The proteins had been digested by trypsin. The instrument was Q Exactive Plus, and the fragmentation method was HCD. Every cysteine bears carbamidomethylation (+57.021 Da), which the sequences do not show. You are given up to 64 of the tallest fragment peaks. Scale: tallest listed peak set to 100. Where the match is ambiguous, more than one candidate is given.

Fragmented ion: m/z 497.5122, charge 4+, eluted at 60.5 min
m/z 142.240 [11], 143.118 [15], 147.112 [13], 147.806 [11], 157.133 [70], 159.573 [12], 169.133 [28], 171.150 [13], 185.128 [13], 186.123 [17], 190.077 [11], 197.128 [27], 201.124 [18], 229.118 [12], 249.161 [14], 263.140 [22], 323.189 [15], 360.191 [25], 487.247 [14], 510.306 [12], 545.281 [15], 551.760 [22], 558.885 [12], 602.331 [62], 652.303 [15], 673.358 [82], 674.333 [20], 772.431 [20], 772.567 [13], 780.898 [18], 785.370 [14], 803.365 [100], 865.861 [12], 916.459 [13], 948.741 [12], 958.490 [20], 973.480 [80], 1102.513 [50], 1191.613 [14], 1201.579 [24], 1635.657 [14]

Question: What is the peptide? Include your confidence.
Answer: LAGGKPVYVEGLEENHFK (confidence 0.99)

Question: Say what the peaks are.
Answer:
147.11,y1 +K
545.28,y4 +NHF
674.33,y5 +E
803.37,y6 +E
916.46,y7 +L
973.48,y8 +G
1102.51,y9 +E
551.76,y9(2+)
1201.58,y10 +V
185.13,b2 +LA
157.13,a2
169.13,int PV-CO
186.12,int GK
197.13,int PV
201.12,int VE-CO
229.12,int VE
263.14,int VY
360.19,int PVY

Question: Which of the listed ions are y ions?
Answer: y1, y4, y5, y6, y7, y8, y9 and y10.